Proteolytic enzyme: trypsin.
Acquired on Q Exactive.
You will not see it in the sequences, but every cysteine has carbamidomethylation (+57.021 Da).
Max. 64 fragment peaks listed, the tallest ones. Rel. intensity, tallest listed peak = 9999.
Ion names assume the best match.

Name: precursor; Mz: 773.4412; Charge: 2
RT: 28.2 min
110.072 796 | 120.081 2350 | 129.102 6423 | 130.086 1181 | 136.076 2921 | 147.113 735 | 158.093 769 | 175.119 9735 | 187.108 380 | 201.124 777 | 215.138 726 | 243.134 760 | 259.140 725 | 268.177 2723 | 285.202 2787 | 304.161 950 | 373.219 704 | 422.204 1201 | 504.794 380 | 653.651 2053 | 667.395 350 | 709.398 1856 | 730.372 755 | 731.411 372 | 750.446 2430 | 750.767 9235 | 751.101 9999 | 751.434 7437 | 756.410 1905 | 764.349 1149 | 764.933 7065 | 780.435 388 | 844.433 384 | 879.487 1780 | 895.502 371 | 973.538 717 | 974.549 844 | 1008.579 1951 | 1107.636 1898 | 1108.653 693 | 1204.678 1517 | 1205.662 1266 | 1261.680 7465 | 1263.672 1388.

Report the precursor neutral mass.
1544.868 Da = 2 × (m/z − 1.00728).

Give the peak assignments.
y1 +R: 175.119
y6: 750.446
y7 +E: 879.487
y10 +PVE: 1204.678
y11 +G: 1261.680
y12^2+ +R: 709.398
b2 +KR: 285.202
b6: 667.395
b8 +EV: 895.502
b9 +I: 1008.579
b9^2+: 504.794
b10 +V: 1107.636
y1-NH3: 158.093
y2-NH3: 259.140
y3-NH3: 422.204
b2-NH3: 268.177
parent-NH3^2+: 764.933
imm. Y: 136.076

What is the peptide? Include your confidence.
KRGPVEEVIVYTR
Probability correct: 99%
Alternative assignments: none in contention

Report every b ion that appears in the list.
b2, b6, b8, b9 and b10.